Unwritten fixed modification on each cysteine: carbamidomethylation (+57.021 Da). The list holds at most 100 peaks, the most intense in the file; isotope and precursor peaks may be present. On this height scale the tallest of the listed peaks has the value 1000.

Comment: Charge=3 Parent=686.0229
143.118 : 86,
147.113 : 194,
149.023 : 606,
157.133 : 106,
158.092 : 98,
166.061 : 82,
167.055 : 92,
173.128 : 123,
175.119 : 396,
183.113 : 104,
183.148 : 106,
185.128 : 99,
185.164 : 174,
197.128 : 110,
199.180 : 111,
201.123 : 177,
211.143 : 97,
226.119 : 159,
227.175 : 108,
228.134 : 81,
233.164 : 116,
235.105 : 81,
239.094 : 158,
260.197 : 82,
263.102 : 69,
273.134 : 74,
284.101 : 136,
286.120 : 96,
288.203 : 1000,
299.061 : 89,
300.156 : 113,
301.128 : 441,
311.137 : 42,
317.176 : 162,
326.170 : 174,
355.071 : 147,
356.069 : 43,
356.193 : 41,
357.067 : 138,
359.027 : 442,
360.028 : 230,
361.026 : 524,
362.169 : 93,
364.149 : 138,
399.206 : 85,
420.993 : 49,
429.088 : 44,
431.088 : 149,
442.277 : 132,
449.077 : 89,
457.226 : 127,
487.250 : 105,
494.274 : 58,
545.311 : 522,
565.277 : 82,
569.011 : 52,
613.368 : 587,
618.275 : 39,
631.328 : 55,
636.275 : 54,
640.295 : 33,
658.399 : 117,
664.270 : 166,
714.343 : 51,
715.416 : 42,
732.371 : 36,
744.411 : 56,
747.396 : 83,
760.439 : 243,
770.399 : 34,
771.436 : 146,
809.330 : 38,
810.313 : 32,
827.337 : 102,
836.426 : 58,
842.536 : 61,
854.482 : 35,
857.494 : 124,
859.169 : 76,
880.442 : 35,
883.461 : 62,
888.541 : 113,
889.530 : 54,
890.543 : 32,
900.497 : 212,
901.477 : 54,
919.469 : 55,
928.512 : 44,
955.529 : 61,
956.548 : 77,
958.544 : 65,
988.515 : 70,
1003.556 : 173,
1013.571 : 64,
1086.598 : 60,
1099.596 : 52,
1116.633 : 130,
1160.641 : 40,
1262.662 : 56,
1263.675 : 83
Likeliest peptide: YHTDFYILDKFPLDIR
Assignment confidence: 99%
PTMs: none
Molecular formula: C99H142N22O26
Explained intensity: 31%
Backbone bonds with an ion: 10 of 15
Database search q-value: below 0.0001
Species: Schistosoma mansoni
Annotated peaks:
| m/z | ion |
|---|---|
| 158.09 | y1-NH3 |
| 175.12 | y1 |
| 273.13 | a2 |
| 288.20 | y2 |
| 301.13 | b2 |
| 326.17 | internal PLD |
| 364.15 | internal TDF |
| 613.37 | y5 |
| 636.28 | a5 |
| 640.30 | b10-NH3++ |
| 664.27 | b5 |
| 760.44 | y6 |
| 809.33 | b6-H2O |
| 827.34 | b6 |
| 888.54 | y7 |
| 1003.56 | y8 |
| 1099.60 | y9-NH3 |
| 1116.63 | y9 |

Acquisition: This one is from Schistosoma mansoni. Conditions of this sample: material: male head; time: adult, 45 days after mouse infection; sex: male. For digestion, trypsin was used.